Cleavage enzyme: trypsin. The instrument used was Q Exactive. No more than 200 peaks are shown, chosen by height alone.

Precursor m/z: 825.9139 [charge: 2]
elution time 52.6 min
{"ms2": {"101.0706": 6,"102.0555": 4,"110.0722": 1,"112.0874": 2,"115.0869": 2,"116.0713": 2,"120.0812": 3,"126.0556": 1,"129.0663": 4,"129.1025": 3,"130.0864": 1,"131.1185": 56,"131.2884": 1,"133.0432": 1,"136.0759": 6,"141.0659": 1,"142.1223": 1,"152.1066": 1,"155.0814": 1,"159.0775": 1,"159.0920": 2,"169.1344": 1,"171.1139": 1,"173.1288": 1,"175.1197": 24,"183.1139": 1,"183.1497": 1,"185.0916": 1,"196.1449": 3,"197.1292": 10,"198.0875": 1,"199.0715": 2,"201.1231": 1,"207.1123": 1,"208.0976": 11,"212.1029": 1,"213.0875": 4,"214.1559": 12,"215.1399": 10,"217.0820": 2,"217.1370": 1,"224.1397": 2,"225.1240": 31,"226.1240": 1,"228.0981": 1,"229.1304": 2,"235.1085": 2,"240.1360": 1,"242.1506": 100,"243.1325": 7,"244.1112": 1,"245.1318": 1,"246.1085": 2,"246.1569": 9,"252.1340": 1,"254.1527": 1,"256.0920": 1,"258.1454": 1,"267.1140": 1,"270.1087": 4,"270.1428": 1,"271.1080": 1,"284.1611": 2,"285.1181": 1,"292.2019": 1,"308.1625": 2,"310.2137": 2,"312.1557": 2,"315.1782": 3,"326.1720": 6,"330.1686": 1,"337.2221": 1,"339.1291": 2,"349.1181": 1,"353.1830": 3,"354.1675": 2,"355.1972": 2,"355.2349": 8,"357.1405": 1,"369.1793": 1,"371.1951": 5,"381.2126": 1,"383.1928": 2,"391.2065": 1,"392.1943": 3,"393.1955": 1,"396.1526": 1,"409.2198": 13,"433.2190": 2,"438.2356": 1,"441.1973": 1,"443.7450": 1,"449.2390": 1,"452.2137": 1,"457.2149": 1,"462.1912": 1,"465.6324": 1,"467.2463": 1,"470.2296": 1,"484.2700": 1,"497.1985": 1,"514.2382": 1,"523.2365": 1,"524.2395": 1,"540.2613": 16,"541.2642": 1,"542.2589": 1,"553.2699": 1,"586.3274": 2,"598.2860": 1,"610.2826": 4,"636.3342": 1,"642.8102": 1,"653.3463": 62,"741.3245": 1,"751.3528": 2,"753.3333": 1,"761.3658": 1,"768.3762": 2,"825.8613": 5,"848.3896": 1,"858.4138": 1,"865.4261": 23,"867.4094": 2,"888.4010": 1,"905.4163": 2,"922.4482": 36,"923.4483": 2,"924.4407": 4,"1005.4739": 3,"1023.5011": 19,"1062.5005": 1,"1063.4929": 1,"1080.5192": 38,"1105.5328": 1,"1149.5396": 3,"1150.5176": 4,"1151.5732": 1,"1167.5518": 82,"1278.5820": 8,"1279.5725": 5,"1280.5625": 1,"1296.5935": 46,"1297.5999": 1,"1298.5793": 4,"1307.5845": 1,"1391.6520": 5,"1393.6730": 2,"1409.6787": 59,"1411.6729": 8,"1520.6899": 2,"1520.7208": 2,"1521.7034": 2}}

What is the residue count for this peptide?
15 amino acid residues.

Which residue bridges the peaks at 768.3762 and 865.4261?
The gap equals 97.0499 and corresponds to proline (P), which has a residue mass of 97.0528.

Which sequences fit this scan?
LQLESGTGPDLMYAR (very high, 99%)

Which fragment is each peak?
imm. Q at 101.0706 | imm. E at 102.0555 | imm. R-NH3 at 112.0874 | imm. Y at 136.0759 | int(GT-H2O) at 141.0659 | int(GP) at 155.0814 | int(GT) at 159.0775 | y1+ at 175.1197 | int(PD-CO) at 185.0916 | int(ES-H2O) at 199.0715 | int(YA-CO) at 207.1123 | int(PD) at 213.0875 | a2+ at 214.1559 | int(LE-CO) at 215.1399 | int(ES) at 217.0820 | int(LM-CO) at 217.1370 | b2-H2O+ at 224.1397 | b2-NH3+ at 225.1240 | int(SGT-H2O) at 228.0981 | y2-NH3+ at 229.1304 | int(YA) at 235.1085 | b2+ at 242.1506 | int(LE) at 243.1325 | int(LM) at 245.1318 | int(SGT) at 246.1085 | y2+ at 246.1569 | int(GPD) at 270.1087 | int(LES-H2O) at 312.1557 | int(PDL) at 326.1720 | int(LES) at 330.1686 | b3-H2O+ at 337.2221 | int(QLE-H2O) at 353.1830 | b3+ at 355.2349 | int(QLE) at 371.1951 | int(GPDL) at 383.1928 | y3-NH3+ at 392.1943 | y3-NH3+ isotope at 393.1955 | y3+ at 409.2198 | y7++ at 433.2190 | int(PDLM) at 457.2149 | y4-NH3+ at 523.2365 | y4-NH3+ isotope at 524.2395 | y4+ at 540.2613 | y4+ isotope at 541.2642 | y5+ at 653.3463 | y6-NH3+ at 751.3528 | y6+ at 768.3762 | y7+ at 865.4261 | y8-NH3+ at 905.4163 | y8+ at 922.4482 | y8+ isotope at 923.4483 | y9+ at 1023.5011 | y10-H2O+ at 1062.5005 | y10+ at 1080.5192 | y11-H2O+ at 1149.5396 | y11-NH3+ at 1150.5176 | y11+ at 1167.5518 | y12-H2O+ at 1278.5820 | y12+ at 1296.5935 | y12+ isotope at 1297.5999 | y13+ at 1409.6787 | y14-NH3+ at 1520.7208

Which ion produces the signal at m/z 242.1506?
m/z: 242.1506 | Ion: b2+ | Description: the first 2 residues (LQ), charge 1+

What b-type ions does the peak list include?
b2 and b3.

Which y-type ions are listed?
y1, y2, y3, y4, y5, y6, y7, y8, y9, y10, y11, y12 and y13.